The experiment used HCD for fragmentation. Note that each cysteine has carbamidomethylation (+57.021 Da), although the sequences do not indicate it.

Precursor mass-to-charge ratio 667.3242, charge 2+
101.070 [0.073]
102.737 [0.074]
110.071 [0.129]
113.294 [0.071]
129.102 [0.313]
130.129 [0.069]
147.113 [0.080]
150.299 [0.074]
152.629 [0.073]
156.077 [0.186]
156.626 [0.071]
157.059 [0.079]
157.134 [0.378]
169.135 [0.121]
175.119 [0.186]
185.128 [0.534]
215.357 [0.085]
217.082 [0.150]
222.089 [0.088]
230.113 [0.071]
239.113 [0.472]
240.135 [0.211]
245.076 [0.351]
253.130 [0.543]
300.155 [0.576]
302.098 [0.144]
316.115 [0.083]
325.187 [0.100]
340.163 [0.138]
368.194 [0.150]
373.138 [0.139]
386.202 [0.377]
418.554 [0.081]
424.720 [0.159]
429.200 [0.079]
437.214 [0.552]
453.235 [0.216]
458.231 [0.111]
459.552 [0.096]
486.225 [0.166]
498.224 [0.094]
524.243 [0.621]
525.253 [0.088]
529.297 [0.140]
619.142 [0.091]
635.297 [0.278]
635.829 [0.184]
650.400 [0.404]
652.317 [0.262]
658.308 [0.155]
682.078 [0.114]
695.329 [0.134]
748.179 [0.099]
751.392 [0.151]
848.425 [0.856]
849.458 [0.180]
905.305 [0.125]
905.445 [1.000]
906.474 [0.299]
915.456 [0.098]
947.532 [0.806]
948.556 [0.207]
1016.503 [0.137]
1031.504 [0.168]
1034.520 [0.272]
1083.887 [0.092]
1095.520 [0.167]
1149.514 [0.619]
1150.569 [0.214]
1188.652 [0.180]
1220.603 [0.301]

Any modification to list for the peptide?
No reportable modification.

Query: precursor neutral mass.
Evaluating 2 × (m/z − 1.00728) gives 1332.634 Da.

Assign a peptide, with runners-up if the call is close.
  LADEGPVQSPSPH | high

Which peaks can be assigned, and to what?
156.077 is y1 +H, 253.130 is y2 +P, 340.163 is y3 +S, 437.214 is y4 +P, 524.243 is y5 +S, 652.317 is y6 +Q, 848.425 is y8 +PV, 424.720 is y8^2, 905.445 is y9 +G, 453.235 is y9^2, 1149.514 is y11 +DE, 185.128 is b2 +LA, 300.155 is b3 +D, 429.200 is b4 +E, 486.225 is b5 +G, 157.134 is a2, 658.308 is p-H2O^2, 217.082 is internal DE-CO, 245.076 is internal DE, 302.098 is internal DEG, 316.115 is internal ADE, 325.187 is internal PVQ, 373.138 is internal ADEG, 101.070 is immonium Q, 110.071 is immonium H

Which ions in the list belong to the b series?
b2, b3, b4 and b5.

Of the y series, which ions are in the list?
y1, y2, y3, y4, y5, y6, y8, y9 and y11.

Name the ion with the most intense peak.
What appears at m/z 905.445 is y9, namely the last 9 residues (GPVQSPSPH), charge 1+.